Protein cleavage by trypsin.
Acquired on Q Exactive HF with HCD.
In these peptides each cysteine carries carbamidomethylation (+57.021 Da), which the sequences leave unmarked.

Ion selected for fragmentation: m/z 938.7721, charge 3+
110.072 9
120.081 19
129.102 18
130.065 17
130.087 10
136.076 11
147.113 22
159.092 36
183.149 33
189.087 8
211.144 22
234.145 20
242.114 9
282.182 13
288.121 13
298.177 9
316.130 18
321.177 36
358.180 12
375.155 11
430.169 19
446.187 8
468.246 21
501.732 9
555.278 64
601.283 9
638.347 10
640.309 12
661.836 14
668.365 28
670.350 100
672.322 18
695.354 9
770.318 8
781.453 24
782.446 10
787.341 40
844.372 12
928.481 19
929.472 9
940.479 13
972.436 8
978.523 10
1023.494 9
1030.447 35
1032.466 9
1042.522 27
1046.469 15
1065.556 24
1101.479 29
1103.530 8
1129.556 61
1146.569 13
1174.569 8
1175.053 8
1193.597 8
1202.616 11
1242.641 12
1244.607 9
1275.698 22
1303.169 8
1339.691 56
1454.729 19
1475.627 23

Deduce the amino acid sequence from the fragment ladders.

For the precursor at m/z 938.7721 in charge state 3+, the neutral mass is 2813.294 Da.

Start at 19.018 (water plus a proton) and follow the y series from the C-terminus:
y1 147.113: +128.095 = K
y2 234.145: +87.032 = S
y3 321.177: +87.032 = S
y4 468.246: +147.069 = F
y5 555.278: +87.032 = S
y6 668.365: +113.087 = L/I
y7 781.453: +113.088 = L/I
y8 928.481: +147.028 = M(+15.99)
y9 1042.522: +114.041 = N
y10 1129.556: +87.034 = S
y11 1242.641: +113.085 = L/I
y12 1339.691: +97.050 = P
y13 1454.729: +115.038 = D
The last y ion falls 1359.57 short of MH+, which corresponds to a stretch that the mass alone does not identify

Take a proton (1.007) as the start and read the b series from the N-terminus:
b2 316.130: +315.123 = a gap consistent with E + W
b3 430.169: +114.039 = N
b5 640.309: +210.140 = a gap consistent with L/I + P
b6 787.341: +147.032 = M(+15.99)
b7 844.372: +57.031 = G
b8 1030.447: +186.075 = W
b9 1101.479: +71.032 = A
b 1475.627: +374.148 = a stretch that the mass alone does not identify

Across the two ladders, b 1101.479 to the complement of y 1454.729: 259.10 = a gap consistent with C(+57.02) + V, or M + Q

That gives (315.123 Da)N(210.140 Da)M[Oxidation]GWA(259.10 Da)DPLSNM[Oxidation]LLSFSSK; these steps do not settle the rest. Each L may be isoleucine.

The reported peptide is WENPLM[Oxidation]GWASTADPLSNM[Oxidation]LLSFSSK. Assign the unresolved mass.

315.123 = WE (calculated 315.122)
210.140 = PL (calculated 210.137)
259.10 = STA (calculated 259.117)
Whole peptide: calculated 2813.304 Da, measured 2813.294.

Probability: 99%
Matched peaks: {"120.08": "imm. F", "129.10": "y1-H2O", "130.09": "y1-NH3", "147.11": "y1", "159.09": "imm. W", "183.15": "int. PL-CO", "189.09": "int. ST", "211.14": "int. PL", "234.15": "y2", "288.12": "int. TAD", "298.18": "int. PLS", "316.13": "b2", "321.18": "y3", "358.18": "int. PLM[Oxidation]", "430.17": "b3", "468.25": "y4", "555.28": "y5", "601.28": "int. PLM[Oxidation]GW", "638.35": "y12-CH4SO 2+", "640.31": "b5", "661.84": "y12-NH3 2+", "668.37": "y6", "670.35": "y12 2+", "672.32": "int. PLM[Oxidation]GWA", "770.32": "b6-NH3", "781.45": "y7", "787.34": "b6", "844.37": "b7", "928.48": "y8", "978.52": "y9-CH4SO", "1030.45": "b8", "1042.52": "y9", "1065.56": "y10-CH4SO", "1101.48": "b9", "1129.56": "y10", "1242.64": "y11", "1275.70": "y12-CH4SO", "1339.69": "y12", "1454.73": "y13", "1475.63": "b13"}